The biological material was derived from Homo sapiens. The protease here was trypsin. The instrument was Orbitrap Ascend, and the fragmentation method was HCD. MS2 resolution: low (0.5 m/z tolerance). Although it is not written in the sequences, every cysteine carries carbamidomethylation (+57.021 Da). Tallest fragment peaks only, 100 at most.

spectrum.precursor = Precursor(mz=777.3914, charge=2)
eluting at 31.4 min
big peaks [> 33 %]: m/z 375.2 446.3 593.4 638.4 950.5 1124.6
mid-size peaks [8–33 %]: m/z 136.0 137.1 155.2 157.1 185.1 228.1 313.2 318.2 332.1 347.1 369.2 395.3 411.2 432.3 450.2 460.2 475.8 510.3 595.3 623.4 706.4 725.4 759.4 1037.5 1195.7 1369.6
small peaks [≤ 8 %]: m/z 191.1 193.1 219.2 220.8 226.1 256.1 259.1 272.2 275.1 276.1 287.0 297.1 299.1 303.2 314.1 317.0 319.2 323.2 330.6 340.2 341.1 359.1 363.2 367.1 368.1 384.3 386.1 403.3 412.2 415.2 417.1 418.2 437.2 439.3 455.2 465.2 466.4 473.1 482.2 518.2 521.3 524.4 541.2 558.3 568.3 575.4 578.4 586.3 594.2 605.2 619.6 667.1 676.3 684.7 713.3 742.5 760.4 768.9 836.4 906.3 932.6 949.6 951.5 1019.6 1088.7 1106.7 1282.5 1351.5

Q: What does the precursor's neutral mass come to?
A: M = (m/z − 1.00728) × 2 = 1552.768 Da.

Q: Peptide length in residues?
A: Residues: 16.

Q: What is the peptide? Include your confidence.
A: AISSASSPQSPGDALR[Label:13C(6)15N(4)]
Probability correct: 99%

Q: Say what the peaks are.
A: {"y(9)": 950.5, "y(11)": 1124.6, "y(6)": 638.4, "y(10)": 1037.5, "a(2)": 157.1, "y(3)": 369.2, "y(9)(2+)": 475.8, "y(14) or b(15)": 1369.6, "y(1) or b(2)": 185.1, "y(10)-H2O(2+)": 510.3, "y(12)": 1195.7, "y(7)": 725.4, "y(13)": 1282.5, "b(3)": 272.2, "b(4)": 359.1, "y(8)-NH3": 836.4, "b(4)-H2O": 341.1, "y(9) isotope": 951.5, "b(7)-H2O": 586.3, "y(5)": 541.2}

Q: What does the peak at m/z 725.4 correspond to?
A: The signal at m/z 725.4 corresponds to y(7), namely the last 7 residues (SPGDALR), charge 1+.